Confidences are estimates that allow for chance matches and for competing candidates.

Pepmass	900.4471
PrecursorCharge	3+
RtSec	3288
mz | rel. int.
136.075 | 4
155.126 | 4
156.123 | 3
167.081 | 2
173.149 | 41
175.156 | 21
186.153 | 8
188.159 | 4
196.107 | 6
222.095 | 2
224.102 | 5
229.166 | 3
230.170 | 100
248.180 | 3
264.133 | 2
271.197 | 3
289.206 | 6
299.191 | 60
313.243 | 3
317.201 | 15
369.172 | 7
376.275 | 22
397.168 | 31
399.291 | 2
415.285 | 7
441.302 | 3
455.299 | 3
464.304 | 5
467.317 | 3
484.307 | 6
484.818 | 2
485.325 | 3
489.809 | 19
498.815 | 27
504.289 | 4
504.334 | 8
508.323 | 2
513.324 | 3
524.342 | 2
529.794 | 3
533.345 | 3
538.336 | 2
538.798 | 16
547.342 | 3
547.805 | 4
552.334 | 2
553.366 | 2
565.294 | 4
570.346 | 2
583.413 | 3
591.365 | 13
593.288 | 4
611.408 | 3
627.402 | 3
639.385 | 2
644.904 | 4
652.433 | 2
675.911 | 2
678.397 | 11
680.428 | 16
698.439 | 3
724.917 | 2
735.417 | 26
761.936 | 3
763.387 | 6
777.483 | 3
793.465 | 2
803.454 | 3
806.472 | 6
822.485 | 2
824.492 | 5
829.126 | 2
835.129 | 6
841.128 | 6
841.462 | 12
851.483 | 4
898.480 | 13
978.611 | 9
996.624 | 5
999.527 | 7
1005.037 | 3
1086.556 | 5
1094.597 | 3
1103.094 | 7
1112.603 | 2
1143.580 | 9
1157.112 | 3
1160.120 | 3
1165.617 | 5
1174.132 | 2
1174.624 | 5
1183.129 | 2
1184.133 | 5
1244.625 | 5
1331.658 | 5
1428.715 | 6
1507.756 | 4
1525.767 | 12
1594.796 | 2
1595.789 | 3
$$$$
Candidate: [+229.1629]-S[+79.9663]PVGK[+229.1629]S[+79.9663]PPSTGSTYGSSQK[+229.1629] (moderate); or [+229.1629]-S[+79.9663]PVGK[+229.1629]SPPS[+79.9663]TGSTYGSSQK[+229.1629] (very low); or [+229.1629]-S[+79.9663]PVGK[+229.1629]SPPST[+79.9663]GSTYGSSQK[+229.1629] (very low)
Same sequence; the site is what is uncertain.
Protein match: Thyroid hormone receptor-associated protein 3 (THRAP3, Q9Y2W1)
Protein positions: 315-333
Taxon: Homo sapiens
Ion assignments for the first candidate: 230.170 (whole tag) | 397.168 (b1) | 735.417 (y5) | 376.275 (y1) | 538.798 (b6-H3PO4++) | 898.480 (y6) | 591.365 (y3) | 1525.767 (y13) | 678.397 (y4) | 1143.580 (y9) | 504.334 (y2) | 1103.094 (y18-H3PO4++) | 369.172 (a1) | 999.527 (y7) | 1428.715 (y12) | 763.387 (y13++) | 1244.625 (y10) | 1086.556 (y8) | 1331.658 (y11) | 593.288 (b3) | 504.289 (b5++) | 565.294 (a3) | 136.075 (imm(Y)) | 1507.756 (y13-H2O) | 611.408 (int(PVGK[+229.1629])) | 455.299 (b5-H3PO4++) | 1595.789 (y14-H3PO4 isotope) | 1005.037 (y16-H3PO4++) | 552.334 (b4-H3PO4) | 1594.796 (y14-H3PO4)

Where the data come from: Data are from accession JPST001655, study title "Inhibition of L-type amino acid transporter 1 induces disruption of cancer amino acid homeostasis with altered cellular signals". The sample was sourced from Homo sapiens. Conditions of this sample: material: biliary tract cancer cells; strain: KKU-100; time: 15 min; extract: Fe(III)-IMAC phosphopeptide enrichment. The proteins were cleaved with trypsin. For these measurements the instrument was Q Exactive.